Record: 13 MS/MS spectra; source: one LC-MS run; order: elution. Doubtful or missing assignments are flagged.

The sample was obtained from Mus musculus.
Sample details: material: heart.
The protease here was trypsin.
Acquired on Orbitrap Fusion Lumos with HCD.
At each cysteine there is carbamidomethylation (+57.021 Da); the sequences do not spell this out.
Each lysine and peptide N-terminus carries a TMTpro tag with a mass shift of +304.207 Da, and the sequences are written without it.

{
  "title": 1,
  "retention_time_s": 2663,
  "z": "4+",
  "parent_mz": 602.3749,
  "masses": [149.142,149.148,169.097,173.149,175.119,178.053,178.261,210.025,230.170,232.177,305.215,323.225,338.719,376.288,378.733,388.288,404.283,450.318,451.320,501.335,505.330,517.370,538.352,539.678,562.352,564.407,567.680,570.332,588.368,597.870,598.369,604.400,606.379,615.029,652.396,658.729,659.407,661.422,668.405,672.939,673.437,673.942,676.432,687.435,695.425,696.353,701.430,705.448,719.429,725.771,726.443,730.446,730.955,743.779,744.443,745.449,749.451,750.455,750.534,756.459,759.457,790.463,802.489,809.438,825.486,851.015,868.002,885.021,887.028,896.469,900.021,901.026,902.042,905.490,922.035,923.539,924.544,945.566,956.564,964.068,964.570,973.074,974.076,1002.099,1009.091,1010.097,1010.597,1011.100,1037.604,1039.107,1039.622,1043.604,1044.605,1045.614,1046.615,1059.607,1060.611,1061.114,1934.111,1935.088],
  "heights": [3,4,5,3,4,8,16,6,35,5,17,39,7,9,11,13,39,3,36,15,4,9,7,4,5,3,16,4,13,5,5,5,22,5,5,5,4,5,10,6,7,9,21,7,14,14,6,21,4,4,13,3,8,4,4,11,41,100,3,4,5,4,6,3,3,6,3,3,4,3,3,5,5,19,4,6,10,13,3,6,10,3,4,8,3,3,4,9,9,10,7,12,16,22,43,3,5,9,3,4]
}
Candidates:
1) VTTVPPEKPATPQK selected as M+1 (99%)
Molecular formula: C91[13C]21H188N20[15N]6O30
Intensity explained: 28%
Assigned peaks:
cleaved tag: 305.215
y3 2+: 338.719
a1: 376.288
b1: 404.283
y1: 451.320
b2: 505.330
y2-NH3: 562.352
y10 3+: 567.680
b3-H2O: 588.368
b3: 606.379
y3-NH3: 659.407
y3: 676.432
b4-H2O: 687.435
b4: 705.448
internal EKPA: 730.446
b8 2+: 730.955
y8-NH3 2+: 745.449
internal PPEK: 756.459
parent 3+: 802.489
y10 2+: 851.015
internal PPEKPA: 924.544
y6: 945.566

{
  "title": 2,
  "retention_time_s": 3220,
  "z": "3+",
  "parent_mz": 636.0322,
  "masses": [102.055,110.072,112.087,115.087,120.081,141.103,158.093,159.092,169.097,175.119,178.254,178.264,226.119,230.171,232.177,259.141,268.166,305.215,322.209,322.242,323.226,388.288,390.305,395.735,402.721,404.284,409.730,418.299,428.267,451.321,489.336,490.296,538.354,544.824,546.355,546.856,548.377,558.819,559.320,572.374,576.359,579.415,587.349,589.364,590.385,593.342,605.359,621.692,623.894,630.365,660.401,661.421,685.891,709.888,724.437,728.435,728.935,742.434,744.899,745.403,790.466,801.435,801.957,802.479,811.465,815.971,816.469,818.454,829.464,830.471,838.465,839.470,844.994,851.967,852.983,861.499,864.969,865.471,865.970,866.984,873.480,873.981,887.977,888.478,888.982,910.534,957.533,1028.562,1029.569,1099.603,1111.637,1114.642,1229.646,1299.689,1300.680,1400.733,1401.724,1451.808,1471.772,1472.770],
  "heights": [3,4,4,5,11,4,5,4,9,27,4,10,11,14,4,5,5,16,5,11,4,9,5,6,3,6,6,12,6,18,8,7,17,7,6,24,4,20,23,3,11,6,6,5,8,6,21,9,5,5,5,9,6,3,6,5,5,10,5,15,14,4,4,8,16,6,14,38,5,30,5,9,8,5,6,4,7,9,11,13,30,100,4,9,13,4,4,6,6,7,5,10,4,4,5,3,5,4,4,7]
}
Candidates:
1) LATAEAARPQGLFTR (99%)
Molecular formula: C78[13C]7H141N23[15N]2O24
Intensity explained: 31%
Specificity: one end was not made by the enzyme
Assigned peaks:
imm(E): 102.055
imm(R-NH3): 112.087
imm(F): 120.081
y1-NH3: 158.093
y1: 175.119
y2-NH3: 259.141
cleaved tag: 305.215
a1: 390.305
y7 2+: 409.730
b1: 418.299
b2: 489.336
b8 2+: 544.824
y10 2+: 558.819
y10 2+ isotope: 559.320
b3-H2O: 572.374
b3: 590.385
y5: 593.342
b4: 661.421
b11 2+: 685.891
b12 2+: 742.434
y14 2+: 744.899
b5: 790.466
b13 2+: 815.971
y7: 818.454
b6: 861.499
y8-NH3: 957.533
y9-NH3: 1028.562
y9-NH3 isotope: 1029.569
y10-NH3: 1099.603
y12-NH3: 1299.689
y13-NH3: 1400.733
y13-NH3 isotope: 1401.724
y14-NH3: 1471.772

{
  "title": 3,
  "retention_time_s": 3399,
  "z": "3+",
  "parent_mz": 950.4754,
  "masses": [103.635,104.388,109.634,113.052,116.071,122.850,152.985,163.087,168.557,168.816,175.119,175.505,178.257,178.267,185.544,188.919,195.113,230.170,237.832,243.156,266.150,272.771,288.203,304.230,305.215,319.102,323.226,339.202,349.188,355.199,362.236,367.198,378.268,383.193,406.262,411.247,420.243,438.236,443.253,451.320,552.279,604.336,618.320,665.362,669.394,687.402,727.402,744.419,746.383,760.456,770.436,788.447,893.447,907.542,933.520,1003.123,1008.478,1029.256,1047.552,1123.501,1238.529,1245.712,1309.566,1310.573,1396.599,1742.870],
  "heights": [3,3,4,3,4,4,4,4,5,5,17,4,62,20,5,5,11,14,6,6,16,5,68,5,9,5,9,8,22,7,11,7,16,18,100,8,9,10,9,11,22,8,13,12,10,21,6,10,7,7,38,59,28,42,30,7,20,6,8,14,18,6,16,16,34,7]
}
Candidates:
1) TPPSTPPATANLSADDDFQNTDLR selected as M+1 (95%)
Molecular formula: C115[13C]7H191N31[15N]2O45
Intensity explained: 59%
Assigned peaks:
y1: 175.119
internal PP: 195.113
internal PPA: 266.150
y2: 288.203
cleaved tag: 305.215
internal TPPA: 367.198
a1: 378.268
internal PPST: 383.193
b1: 406.262
internal PPATA: 438.236
internal PPATAN: 552.279
y5: 618.320
b4-H2O: 669.394
b4: 687.402
y6: 746.383
a5: 760.456
b5-H2O: 770.436
b5: 788.447
y7: 893.447
y8: 1008.478
y9: 1123.501
y10: 1238.529
y11: 1309.566
y11 isotope: 1310.573
y12: 1396.599

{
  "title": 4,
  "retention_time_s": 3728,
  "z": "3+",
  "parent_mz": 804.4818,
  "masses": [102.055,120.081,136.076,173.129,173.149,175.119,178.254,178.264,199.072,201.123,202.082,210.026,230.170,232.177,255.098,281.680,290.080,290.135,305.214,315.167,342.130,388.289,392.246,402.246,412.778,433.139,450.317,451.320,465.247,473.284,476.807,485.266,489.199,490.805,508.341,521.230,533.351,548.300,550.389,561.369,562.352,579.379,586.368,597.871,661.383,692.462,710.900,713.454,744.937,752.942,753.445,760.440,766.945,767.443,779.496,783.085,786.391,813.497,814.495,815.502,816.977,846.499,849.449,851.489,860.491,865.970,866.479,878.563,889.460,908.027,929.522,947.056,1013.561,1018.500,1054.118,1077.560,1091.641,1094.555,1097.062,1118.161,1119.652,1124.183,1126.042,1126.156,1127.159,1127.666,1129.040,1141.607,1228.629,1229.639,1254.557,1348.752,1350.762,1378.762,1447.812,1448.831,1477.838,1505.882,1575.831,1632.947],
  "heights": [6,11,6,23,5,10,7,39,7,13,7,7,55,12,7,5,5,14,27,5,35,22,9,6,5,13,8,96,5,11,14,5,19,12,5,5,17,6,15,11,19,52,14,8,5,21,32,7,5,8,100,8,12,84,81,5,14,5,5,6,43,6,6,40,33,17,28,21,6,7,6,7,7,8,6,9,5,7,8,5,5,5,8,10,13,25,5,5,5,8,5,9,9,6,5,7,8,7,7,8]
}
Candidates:
1) SKQLED[Dehydrated]ELVSLQK (60%)
2) SKQLEDE[Dehydrated]LVSLQK (30%)
Assigned peaks for the first candidate:
imm(E): 102.055
y2-NH3 2+: 281.680
cleaved tag: 305.214
b1: 392.246
b2 2+: 412.778
y1: 451.320
b3 2+: 476.807
b4 2+: 533.351
y2-H2O: 561.369
y2-NH3: 562.352
y2: 579.379
b5 2+: 597.871
y3: 692.462
b7 2+: 710.900
b8 2+: 767.443
y4: 779.496
b9 2+: 816.977
b10-H2O 2+: 851.489
b10 2+: 860.491
y5: 878.563
b11-H2O 2+: 908.027
b9: 1632.947

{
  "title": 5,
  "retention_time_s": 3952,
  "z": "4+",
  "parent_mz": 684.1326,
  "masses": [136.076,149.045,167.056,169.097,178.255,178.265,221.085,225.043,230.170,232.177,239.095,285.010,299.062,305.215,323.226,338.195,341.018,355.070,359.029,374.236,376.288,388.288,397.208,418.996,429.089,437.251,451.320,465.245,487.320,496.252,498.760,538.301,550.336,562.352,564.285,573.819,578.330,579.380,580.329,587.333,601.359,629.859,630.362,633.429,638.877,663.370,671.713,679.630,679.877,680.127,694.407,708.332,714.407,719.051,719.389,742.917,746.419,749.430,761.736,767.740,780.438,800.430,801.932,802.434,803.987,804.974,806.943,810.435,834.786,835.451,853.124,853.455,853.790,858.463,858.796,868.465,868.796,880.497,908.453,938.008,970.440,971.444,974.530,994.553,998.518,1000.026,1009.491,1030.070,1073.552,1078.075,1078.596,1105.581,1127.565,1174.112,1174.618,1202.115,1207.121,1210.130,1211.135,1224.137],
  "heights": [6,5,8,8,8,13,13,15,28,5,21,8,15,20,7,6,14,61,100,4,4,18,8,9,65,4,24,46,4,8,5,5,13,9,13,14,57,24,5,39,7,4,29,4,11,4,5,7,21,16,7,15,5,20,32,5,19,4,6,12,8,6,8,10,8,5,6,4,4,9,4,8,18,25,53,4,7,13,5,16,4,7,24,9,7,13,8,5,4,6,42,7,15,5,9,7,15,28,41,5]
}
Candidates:
1) CIPALDSLKPANEDQK with a sodium ion in place of a proton (+21.982 Da); the site is not settled (90%)
Assigned peaks:
cleaved tag: 305.215
internal PALD: 397.208
a1: 437.251
y1: 451.320
b1: 465.245
a2: 550.336
y2-NH3: 562.352
y7 2+: 564.285
b2: 578.330
y2: 579.380
y10 3+: 587.333
internal SLK: 633.429
y12 3+: 663.370
parent-H2O 4+: 679.630
parent-NH3 4+: 679.877
parent-NH3 4+ isotope: 680.127
y3: 694.407
b4: 746.419
y8 2+: 780.438
b9 2+: 803.987
y10 2+: 880.497
y11 2+: 938.008
b6: 974.530
y12 2+: 994.553
y13 2+: 1030.070
b14 2+: 1078.075
y14 2+: 1078.596
y7: 1127.565

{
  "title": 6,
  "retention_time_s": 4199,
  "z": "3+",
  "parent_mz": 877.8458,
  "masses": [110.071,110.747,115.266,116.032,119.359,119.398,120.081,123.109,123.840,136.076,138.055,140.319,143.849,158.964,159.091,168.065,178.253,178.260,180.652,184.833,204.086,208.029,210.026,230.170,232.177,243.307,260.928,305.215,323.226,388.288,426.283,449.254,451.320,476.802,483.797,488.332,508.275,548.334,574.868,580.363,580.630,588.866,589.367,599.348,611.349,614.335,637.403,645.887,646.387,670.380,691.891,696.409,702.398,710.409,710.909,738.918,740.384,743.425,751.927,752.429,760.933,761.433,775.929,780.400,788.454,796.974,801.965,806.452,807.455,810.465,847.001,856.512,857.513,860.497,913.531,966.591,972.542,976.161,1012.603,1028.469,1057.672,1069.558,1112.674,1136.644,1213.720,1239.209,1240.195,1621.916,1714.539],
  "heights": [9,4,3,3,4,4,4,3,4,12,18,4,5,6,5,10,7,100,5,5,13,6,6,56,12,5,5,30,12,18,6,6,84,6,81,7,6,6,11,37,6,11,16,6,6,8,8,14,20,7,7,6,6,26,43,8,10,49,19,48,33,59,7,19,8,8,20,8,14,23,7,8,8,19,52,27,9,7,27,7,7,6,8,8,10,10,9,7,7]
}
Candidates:
1) NKDPLNETVVGLYQ[Deamidated]K (99%)
Molecular formula: C100[13C]21H198N22[15N]6O35
Intensity explained: 49%
Assigned peaks:
imm(Y): 136.076
cleaved tag: 305.215
b2 2+: 426.283
y1: 451.320
b3 2+: 483.797
internal KD: 548.334
y2: 580.363
b5 2+: 588.866
b6 2+: 645.887
b6 2+ isotope: 646.387
b7 2+: 710.409
b7 2+ isotope: 710.909
y3: 743.425
b8-H2O 2+: 751.927
b8 2+: 760.933
b8 2+ isotope: 761.433
b9 2+: 810.465
y4: 856.512
y4 isotope: 857.513
y5: 913.531
b3: 966.591
y6: 1012.603

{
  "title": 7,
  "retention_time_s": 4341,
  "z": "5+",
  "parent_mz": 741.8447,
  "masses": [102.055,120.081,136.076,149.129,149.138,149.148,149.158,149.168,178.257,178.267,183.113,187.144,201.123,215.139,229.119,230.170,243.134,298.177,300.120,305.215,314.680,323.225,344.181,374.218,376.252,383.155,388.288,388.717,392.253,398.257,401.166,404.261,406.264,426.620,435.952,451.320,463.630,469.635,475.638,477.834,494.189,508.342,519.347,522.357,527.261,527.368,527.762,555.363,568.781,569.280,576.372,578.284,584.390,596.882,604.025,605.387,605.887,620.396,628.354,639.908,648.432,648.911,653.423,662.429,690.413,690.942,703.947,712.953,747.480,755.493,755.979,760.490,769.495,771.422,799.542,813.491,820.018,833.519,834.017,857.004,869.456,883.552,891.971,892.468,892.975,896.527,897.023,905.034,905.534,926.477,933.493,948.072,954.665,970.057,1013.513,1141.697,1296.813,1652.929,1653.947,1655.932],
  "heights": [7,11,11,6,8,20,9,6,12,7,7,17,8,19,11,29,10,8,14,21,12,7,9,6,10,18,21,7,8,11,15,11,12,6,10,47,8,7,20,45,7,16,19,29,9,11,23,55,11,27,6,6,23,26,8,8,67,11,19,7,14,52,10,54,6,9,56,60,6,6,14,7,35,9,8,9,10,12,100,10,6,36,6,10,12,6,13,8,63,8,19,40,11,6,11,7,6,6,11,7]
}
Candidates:
1) TLTGKTITLEVEPSDTIENVKAK selected as M+1 (99%)
Molecular formula: C140[13C]28H287N31[15N]8O51
Intensity explained: 64%
Assigned peaks:
imm(E): 102.055
internal LT-CO: 187.144
internal EV-CO: 201.123
internal LT: 215.139
internal EV: 229.119
internal LE: 243.134
internal PSD: 300.120
cleaved tag: 305.215
internal TLE: 344.181
internal PSDT: 401.166
b1: 406.264
y1: 451.320
y3 2+: 477.834
b2: 519.347
y2: 522.357
y4 2+: 527.368
b5 2+: 555.363
y5 2+: 584.390
b6-H2O 2+: 596.882
y11 3+: 604.025
b6 2+: 605.887
b3: 620.396
y6-H2O 2+: 639.908
y6 2+: 648.911
b7-H2O 2+: 653.423
b7 2+: 662.429
b8-H2O 2+: 703.947
b8 2+: 712.953
y8 2+: 755.979
b9-H2O 2+: 760.490
b9 2+: 769.495
y9 2+: 813.491
b10 2+: 834.017
y10 2+: 857.004
b11 2+: 883.552
y11-H2O 2+: 896.527
y11-NH3 2+: 897.023
y11 2+: 905.534
b12 2+: 948.072
y3: 954.665
y12 2+: 970.057
y6: 1296.813

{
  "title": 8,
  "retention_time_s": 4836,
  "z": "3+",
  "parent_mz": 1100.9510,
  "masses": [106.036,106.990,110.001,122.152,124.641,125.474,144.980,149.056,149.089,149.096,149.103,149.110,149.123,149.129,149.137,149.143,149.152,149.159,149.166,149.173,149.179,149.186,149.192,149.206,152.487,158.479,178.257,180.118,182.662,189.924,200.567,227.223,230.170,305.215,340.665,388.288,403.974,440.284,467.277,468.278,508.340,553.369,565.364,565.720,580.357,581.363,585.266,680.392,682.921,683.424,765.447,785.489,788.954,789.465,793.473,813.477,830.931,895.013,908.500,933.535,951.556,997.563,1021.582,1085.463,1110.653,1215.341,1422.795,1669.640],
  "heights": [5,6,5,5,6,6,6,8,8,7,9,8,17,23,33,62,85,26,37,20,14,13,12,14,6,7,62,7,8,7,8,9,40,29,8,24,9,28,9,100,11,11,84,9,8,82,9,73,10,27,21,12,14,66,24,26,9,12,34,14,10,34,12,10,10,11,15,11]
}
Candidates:
1) YLPSPAKPDPNLYNTLDLN[Deamidated]GGK (99%)
Molecular formula: C132[13C]21H241N29[15N]6O44
Intensity explained: 46%
Assigned peaks:
cleaved tag: 305.215
a1: 440.284
b1: 468.278
y2: 508.340
a2: 553.369
y3: 565.364
b2: 581.363
y4: 680.392
b7 2+: 683.424
b4: 765.447
internal PSPAK: 785.489
b9 2+: 789.465
y5: 793.473
internal PAKPD: 813.477
b11 2+: 895.013
y6: 908.500
b6: 933.535
b12 2+: 951.556
y7: 1021.582

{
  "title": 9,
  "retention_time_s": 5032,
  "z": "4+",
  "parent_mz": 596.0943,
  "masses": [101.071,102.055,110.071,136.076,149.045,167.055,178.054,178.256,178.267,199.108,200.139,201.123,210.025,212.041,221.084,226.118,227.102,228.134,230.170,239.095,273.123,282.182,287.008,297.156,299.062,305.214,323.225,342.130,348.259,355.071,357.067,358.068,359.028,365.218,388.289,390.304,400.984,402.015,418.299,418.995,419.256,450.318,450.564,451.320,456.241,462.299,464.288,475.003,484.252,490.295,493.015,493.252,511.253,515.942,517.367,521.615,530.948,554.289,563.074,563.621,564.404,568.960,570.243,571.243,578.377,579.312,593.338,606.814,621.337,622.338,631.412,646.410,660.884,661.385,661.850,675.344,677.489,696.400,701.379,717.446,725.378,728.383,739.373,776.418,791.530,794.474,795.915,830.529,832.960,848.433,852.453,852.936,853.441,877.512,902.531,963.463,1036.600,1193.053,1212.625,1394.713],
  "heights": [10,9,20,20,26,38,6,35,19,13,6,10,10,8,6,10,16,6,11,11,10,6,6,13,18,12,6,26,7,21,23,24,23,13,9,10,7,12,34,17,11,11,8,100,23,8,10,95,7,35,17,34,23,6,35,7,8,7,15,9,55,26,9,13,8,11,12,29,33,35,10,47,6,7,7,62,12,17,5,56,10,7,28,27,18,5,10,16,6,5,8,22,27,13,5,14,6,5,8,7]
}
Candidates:
1) LVEALCAEHQINLIK plus a sodium ion in place of a proton (+21.982 Da), site not determined (90%)
Assigned peaks:
imm(Q): 101.071
imm(E): 102.055
imm(H): 110.071
cleaved tag: 305.214
a1: 390.304
b1: 418.299
y1: 451.320
internal HQIN: 493.252
b2: 517.367
y2: 564.404
y13 3+: 622.338
b3: 646.410
y8 2+: 660.884
y8 2+ isotope: 661.385
b9 2+: 675.344
y3: 677.489
y9 2+: 696.400
b4: 717.446
b10 2+: 739.373
y10 2+: 776.418
y4: 791.530
b11 2+: 795.915
b5: 830.529
y11 2+: 832.960
b12 2+: 852.936
b12 2+ isotope: 853.441
b8: 1212.625

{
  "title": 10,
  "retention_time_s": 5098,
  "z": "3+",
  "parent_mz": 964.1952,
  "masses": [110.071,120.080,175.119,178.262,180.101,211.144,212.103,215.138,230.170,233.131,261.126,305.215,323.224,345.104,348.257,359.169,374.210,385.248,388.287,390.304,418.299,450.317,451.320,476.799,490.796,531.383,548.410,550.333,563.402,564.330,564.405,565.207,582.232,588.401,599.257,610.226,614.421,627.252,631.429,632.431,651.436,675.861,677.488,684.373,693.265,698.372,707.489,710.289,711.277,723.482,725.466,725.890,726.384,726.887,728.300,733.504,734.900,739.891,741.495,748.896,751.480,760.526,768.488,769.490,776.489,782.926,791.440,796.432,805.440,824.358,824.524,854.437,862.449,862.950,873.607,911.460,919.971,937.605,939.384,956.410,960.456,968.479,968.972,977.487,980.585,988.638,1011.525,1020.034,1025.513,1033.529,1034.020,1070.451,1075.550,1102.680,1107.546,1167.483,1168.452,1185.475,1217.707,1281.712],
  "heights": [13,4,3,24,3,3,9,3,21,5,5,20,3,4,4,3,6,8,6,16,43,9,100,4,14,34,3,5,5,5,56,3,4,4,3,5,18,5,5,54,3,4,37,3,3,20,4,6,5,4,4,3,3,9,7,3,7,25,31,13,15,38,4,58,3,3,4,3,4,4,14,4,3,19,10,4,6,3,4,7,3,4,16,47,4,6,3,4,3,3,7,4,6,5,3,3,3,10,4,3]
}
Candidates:
1) IITHPNFNGN[Ammonia-loss]TLDNDIM[Oxidation]LIK (60%)
2) IITHPNFN[Ammonia-loss]GNTLDNDIM[Oxidation]LIK (15%)
Assigned peaks for the first candidate:
imm(H): 110.071
imm(F): 120.080
internal PN: 212.103
internal IT: 215.138
internal IM[Oxidation]-CO: 233.131
internal IM[Oxidation]: 261.126
cleaved tag: 305.215
internal DND: 345.104
internal PNF: 359.169
internal IM[Oxidation]L: 374.210
b4 2+: 385.248
a1: 390.304
b1: 418.299
y1: 451.320
b6 2+: 490.796
b2: 531.383
b7 2+: 564.330
y2: 564.405
b3-H2O: 614.421
internal PNFNGN[Ammonia-loss]: 627.252
b3: 632.431
y3: 677.488
b10 2+: 698.372
b11-H2O 2+: 739.891
a4: 741.495
b11 2+: 748.896
b4-H2O: 751.480
y4-CH4SO: 760.526
b4: 769.490
b12-H2O 2+: 796.432
b12 2+: 805.440
y4: 824.524
b13-NH3 2+: 854.437
b13 2+: 862.950
y5-CH4SO: 873.607
b14-NH3 2+: 911.460
b14 2+: 919.971
y5: 937.605
b15-H2O 2+: 968.479
b15-NH3 2+: 968.972
b15 2+: 977.487
b6: 980.585
y6-CH4SO: 988.638
b16-NH3 2+: 1025.513
b16 2+: 1034.020
y7-CH4SO: 1102.680
b17 2+: 1107.546
y8-CH4SO: 1217.707
y8: 1281.712

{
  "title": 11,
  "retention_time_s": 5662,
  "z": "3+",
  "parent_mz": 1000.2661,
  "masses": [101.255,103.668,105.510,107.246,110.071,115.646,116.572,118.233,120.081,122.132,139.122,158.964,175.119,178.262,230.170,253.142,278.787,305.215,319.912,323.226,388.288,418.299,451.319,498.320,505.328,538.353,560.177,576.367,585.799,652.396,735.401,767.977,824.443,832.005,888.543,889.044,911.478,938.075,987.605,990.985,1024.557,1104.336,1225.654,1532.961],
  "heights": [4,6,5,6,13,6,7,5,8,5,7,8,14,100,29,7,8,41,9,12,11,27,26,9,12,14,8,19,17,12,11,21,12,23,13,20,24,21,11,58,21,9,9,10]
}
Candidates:
1) ISAPLTKVDEIVVLSGDNSK selected as M+1 (99%)
Molecular formula: C115[13C]21H232N26[15N]6O41
Intensity explained: 41%
Assigned peaks:
cleaved tag: 305.215
b1: 418.299
y1: 451.319
b2: 505.328
y2: 538.353
b3: 576.367
y3: 652.396
y5: 824.443
b10 2+: 832.005
b11 2+: 888.543
b11 2+ isotope: 889.044
y6: 911.478
b12 2+: 938.075
b13 2+: 987.605
y7: 1024.557

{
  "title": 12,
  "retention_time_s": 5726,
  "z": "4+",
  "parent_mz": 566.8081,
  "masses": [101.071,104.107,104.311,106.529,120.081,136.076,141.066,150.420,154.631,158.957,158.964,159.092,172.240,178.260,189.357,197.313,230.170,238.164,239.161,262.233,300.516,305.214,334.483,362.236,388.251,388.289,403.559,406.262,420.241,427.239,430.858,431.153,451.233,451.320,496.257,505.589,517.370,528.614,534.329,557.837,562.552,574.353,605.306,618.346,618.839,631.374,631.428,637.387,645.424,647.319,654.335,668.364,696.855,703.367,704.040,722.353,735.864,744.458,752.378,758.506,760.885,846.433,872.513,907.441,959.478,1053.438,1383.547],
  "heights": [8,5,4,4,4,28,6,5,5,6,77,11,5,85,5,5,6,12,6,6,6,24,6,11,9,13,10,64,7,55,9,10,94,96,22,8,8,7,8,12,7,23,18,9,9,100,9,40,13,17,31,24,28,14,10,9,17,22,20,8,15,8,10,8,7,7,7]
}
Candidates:
1) TPAGLQVLNDYLADK + a calcium ion in place of two protons (+37.947 Da) (site open) (90%)
Assigned peaks:
imm(Q): 101.071
imm(Y): 136.076
cleaved tag: 305.214
b1: 406.262
y1: 451.320
parent-NH3 4+: 562.552
b3: 574.353
b4: 631.374
y3: 637.387
y8 2+: 647.319
y9 2+: 696.855
b5: 744.458
y10-NH3 2+: 752.378
y10 2+: 760.885
b6: 872.513

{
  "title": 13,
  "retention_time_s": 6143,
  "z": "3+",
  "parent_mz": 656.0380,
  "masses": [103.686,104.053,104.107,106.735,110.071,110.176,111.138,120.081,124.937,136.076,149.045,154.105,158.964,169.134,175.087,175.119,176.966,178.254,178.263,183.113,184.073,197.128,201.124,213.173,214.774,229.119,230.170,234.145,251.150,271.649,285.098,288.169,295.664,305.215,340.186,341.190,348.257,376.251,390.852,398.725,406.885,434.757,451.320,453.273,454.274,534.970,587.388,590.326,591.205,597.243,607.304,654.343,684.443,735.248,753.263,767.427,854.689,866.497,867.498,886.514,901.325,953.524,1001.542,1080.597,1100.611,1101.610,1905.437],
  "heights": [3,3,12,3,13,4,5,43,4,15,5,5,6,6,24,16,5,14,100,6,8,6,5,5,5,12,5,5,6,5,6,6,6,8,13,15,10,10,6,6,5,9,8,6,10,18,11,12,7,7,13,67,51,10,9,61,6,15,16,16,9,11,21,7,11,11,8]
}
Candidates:
1) AYDLVVDW[Oxidation]PVTLVR (75%)
Assigned peaks:
imm(Y): 136.076
y1: 175.119
cleaved tag: 305.215
a1: 348.257
b1: 376.251
y7-H2O 2+: 434.757
y5: 587.388
b3: 654.343
y6: 684.443
b4: 767.427
b5: 866.497
b5 isotope: 867.498
y7: 886.514
y8: 1001.542
b7: 1080.597
y9: 1100.611
y9 isotope: 1101.610